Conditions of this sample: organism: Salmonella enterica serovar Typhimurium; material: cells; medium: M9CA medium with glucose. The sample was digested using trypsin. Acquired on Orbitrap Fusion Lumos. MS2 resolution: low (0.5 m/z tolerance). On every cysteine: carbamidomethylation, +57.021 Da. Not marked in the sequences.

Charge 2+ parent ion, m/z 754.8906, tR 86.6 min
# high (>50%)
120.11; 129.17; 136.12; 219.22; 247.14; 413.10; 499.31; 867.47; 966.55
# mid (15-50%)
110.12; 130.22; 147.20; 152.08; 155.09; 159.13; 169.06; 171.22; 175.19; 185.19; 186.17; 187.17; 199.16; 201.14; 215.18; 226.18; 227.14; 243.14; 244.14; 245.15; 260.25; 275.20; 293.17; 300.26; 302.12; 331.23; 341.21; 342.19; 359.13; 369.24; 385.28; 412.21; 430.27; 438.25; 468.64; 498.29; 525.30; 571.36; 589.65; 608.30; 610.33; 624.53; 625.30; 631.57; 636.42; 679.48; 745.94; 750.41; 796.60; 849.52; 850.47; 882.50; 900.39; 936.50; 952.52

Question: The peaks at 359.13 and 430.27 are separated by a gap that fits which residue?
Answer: The match is alanine (A): gap 71.14, residue mass 71.04.

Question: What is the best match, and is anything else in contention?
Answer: QDDAIVAFQNFIK
Certainty: 0.99

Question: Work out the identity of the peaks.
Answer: 120.11 [immonium F] | 129.17 [y1-18] | 147.20 [y1] | 244.14 [b2] | 260.25 [y2] | 331.23 [a3] | 341.21 [b3-18] | 359.13 [b3] | 412.21 [b4-18] | 430.27 [b4] | 525.30 [b5-18] | 745.94 [prec-18^2] | 796.60 [y6] | 849.52 [y7-18] | 867.47 [y7] | 966.55 [y8]

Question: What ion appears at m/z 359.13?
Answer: At m/z 359.13: b3, corresponding to the first 3 residues (QDD), charge 1+.

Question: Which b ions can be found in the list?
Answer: b2, b3 and b4.

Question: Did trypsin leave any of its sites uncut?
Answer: No.